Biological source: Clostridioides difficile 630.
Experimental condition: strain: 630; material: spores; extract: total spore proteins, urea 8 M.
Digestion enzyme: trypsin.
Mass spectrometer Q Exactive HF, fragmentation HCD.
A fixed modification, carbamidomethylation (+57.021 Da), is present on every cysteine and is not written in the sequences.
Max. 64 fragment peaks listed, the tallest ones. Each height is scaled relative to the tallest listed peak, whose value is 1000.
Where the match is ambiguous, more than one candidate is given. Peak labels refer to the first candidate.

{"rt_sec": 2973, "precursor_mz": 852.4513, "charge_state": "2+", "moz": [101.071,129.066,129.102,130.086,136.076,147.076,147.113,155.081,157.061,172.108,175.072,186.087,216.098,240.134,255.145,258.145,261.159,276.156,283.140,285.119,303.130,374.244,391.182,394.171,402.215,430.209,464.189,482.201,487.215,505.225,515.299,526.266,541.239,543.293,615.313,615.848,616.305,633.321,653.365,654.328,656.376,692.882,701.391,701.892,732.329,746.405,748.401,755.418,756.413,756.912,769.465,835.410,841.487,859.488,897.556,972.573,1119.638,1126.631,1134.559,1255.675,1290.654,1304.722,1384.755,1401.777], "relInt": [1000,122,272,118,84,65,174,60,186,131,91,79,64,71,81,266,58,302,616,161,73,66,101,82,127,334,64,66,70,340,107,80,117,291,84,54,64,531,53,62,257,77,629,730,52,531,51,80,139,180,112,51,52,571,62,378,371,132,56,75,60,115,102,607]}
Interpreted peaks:
y1 +K 147.113
y2 +E 276.156
y3 +D 391.182
y4 +N 505.225
y5 +K 633.321
y6 +I 746.405
y7 +I 859.488
y8 +I 972.573
y9 +F 1119.638
y11 +GQ 1304.722
y12 +P 1401.777
y12++ 701.391
b2 +SS 175.072
b3 +Q 303.130
b7 732.329
y1-H2O 129.102
y1-NH3 130.086
y2-H2O 258.145
y4-H2O 487.215
y5-H2O 615.313
y12-NH3 1384.755
y12-NH3++ 692.882
y13-H2O++ 756.413
y13-NH3++ 756.912
b2-H2O 157.061
b3-H2O 285.119
a2 147.076
int(PG) 155.081
int(GQ) 186.087
int(SQ) 216.098
int(FI) 261.159
int(QPG) 283.140
int(FII) 374.244
int(PGQF) 430.209
int(PGQFI) 543.293
int(PGQFII) 656.376
Q immonium 101.071
y12++ iso1 701.892
Top candidate: SSQPGQFIIIKNDEK
Assignment confidence: 0.99
Not ruled out: none in contention
Calculated mass: 1702.8890 Da
Precursor error: -0.6 ppm
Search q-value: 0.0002
Precursor neutral mass: 1702.888 Da